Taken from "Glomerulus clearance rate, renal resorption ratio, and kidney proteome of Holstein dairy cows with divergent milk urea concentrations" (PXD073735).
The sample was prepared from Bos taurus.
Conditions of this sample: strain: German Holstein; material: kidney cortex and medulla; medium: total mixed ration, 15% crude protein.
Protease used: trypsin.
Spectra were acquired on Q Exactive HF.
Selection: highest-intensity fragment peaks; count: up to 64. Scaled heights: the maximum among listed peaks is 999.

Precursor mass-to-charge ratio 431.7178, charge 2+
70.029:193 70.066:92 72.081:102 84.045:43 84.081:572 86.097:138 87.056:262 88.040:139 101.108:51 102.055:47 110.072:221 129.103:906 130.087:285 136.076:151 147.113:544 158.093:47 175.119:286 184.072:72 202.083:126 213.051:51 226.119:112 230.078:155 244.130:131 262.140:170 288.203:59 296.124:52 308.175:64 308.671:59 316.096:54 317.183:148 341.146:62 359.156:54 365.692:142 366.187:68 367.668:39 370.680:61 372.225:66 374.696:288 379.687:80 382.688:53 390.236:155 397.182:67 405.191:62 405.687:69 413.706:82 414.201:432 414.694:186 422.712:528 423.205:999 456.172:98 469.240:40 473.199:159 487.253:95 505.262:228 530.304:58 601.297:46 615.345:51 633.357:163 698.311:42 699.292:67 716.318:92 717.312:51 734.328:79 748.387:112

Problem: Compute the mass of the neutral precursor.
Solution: From (m/z − 1.00728) × 2 we get 861.421 Da.

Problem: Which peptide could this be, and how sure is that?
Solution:
* NDKDVSGK	0.99

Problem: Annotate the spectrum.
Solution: 423.205 p-NH3^2 | 129.103 y(1)-H2O | 84.081 imm(K-NH3) | 147.113 y(1) | 422.712 p-H2O^2 | 374.696 y(7)^2 | 130.087 y(1)-NH3 | 87.056 a(1) | 505.262 y(5) | 633.357 y(6) | 473.199 b(4) | 390.236 y(4) | 230.078 b(2) | 317.183 y(6)^2 | 365.692 y(7)-H2O^2 | 88.040 imm(D) | 244.130 y(5)-H2O^2 | 202.083 a(2) | 748.387 y(7) | 72.081 imm(V) | 456.172 b(4)-NH3 | 487.253 y(5)-H2O | 716.318 b(7) | 699.292 b(7)-NH3 | 372.225 y(4)-H2O | 308.175 y(6)-H2O^2 | 341.146 b(3)-NH3 | 308.671 y(6)-NH3^2 | 359.156 int DKD | 101.108 imm(K) | 615.345 y(6)-H2O | 213.051 b(2)-NH3 | 698.311 b(7)-H2O

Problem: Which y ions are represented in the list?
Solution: y1, y4, y5, y6 and y7.

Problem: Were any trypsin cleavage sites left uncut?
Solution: The enzyme failed to cut after K3, giving a count of 1.

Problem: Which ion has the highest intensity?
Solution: The peak at m/z 423.205 is the ion p-NH3^2, which here means the whole peptide after loss of ammonia.

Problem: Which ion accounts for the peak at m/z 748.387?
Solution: The m/z 748.387 peak is y(7), meaning the last 7 residues (DKDVSGK), charge 1+.